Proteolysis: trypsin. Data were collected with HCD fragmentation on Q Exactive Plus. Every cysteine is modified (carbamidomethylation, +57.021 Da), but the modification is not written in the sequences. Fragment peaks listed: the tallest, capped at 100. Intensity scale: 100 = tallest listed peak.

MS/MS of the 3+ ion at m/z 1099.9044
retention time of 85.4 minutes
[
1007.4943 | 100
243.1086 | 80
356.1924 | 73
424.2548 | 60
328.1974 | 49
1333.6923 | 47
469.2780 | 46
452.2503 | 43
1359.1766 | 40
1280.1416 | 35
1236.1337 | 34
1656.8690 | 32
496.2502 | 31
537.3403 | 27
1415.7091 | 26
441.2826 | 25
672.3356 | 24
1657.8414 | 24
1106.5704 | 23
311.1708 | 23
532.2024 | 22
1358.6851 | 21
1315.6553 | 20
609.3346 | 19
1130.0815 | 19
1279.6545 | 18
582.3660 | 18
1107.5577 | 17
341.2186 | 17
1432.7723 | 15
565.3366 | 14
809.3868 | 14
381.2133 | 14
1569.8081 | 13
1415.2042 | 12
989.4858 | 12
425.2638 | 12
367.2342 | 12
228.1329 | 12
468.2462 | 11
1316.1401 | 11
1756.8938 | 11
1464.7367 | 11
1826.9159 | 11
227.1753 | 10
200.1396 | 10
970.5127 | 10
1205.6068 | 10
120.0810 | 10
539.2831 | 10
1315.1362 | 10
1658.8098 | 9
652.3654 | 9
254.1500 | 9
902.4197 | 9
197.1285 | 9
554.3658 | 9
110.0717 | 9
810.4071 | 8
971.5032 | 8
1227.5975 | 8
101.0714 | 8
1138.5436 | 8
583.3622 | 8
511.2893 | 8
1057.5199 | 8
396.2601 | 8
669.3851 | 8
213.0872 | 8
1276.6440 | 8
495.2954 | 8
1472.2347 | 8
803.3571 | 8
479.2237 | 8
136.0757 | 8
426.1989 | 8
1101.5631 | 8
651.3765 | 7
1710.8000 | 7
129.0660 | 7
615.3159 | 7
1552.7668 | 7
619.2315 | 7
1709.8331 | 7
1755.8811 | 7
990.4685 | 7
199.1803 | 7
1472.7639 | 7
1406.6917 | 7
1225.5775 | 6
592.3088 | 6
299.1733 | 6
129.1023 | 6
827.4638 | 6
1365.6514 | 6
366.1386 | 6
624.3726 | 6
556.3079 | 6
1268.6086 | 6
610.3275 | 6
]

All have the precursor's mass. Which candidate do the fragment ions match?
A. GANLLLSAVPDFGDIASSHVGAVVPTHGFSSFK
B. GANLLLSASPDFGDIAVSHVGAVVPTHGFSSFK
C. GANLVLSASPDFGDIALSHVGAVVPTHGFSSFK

B.

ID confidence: 0.99
Assignments: 1007.4943: y(9) | 243.1086: b(3) | 356.1924: b(4) | 328.1974: a(4) | 1333.6923: y(13) | 469.2780: b(5) | 452.2503: b(5)-17 | 1236.1337: y(24)^2 | 1656.8690: y(16) | 1415.7091: b(29)^2 | 441.2826: a(5) | 672.3356: y(6) | 1106.5704: y(10) | 532.2024: int PDFGD | 1358.6851: b(14) | 1315.6553: y(13)-18 | 1130.0815: y(22)^2 | 1279.6545: y(25)^2 | 582.3660: b(6) | 341.2186: int NLL | 1432.7723: y(14) | 565.3366: b(6)-17 | 809.3868: y(7) | 381.2133: y(3) | 1569.8081: y(15) | 1415.2042: y(28)^2 | 989.4858: y(9)-18 | 367.2342: int AVVP | 228.1329: int NL | 468.2462: y(4) | 227.1753: int LL | 200.1396: int NL-28 | 970.5127: y(19)^2 | 120.0810: imm. F | 1315.1362: y(26)^2 | 652.3654: b(7)-17 | 197.1285: int VP | 554.3658: a(6) | 110.0717: imm. H | 1227.5975: y(24)-17^2 | 101.0714: a(2) | 669.3851: b(7) | 213.0872: int PD | 1276.6440: y(12) | 651.3765: b(7)-18 | 129.0660: b(2) | 615.3159: y(5) | 1552.7668: y(15)-17 | 990.4685: y(9)-17 | 199.1803: int LL-28 | 1406.6917: y(28)-17^2 | 299.1733: int ANL | 129.1023: y(1)-18 | 827.4638: b(9)